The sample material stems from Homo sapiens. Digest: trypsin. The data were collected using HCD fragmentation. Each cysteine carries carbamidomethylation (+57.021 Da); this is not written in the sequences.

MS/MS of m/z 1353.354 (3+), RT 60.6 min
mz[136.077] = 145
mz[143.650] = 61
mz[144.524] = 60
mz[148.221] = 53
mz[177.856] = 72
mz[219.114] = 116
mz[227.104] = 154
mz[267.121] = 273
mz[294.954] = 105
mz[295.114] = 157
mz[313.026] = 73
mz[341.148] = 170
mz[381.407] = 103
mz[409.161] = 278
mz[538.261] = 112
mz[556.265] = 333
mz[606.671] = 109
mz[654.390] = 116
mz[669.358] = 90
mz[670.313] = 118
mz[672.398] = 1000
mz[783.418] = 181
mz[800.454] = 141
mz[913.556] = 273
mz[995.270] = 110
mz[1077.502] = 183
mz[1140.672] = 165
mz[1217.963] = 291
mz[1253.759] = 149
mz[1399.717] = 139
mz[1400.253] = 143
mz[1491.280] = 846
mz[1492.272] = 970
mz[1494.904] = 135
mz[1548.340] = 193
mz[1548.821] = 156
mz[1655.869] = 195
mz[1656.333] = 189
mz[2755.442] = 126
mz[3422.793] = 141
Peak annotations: 672.398 (y6+), 800.454 (y7+ +Q), 1140.672 (y10+ +NLL), 1253.759 (y11+ +L), 1494.904 (y13+ +QL), 1491.280 (y26++), 1655.869 (y29++ +TDL), 295.114 (b2+ +YM), 409.161 (b3+ +N), 1077.502 (b9+), 654.390 (y6-H2O+), 267.121 (a2+), 227.104 (int PE), 341.148 (int NPE), 556.265 (int PELTD), 136.077 (immonium Y)
Proposed peptides: {"YMNPELTDLPSPSFENAHDEYLQLLNLLQPTLVDK": 0.90}
Mods: none | Calculated monoisotopic mass: 4057.0030 Da | Intensity explained: 53% | Backbone bonds with an ion: 9 of 34 | Protein's organism: Homo sapiens | Residues whose order the peaks leave open: Y1-M2, P4-L6, T7-L9, P10-L22, Q23-L24, N26-L28, P30-K35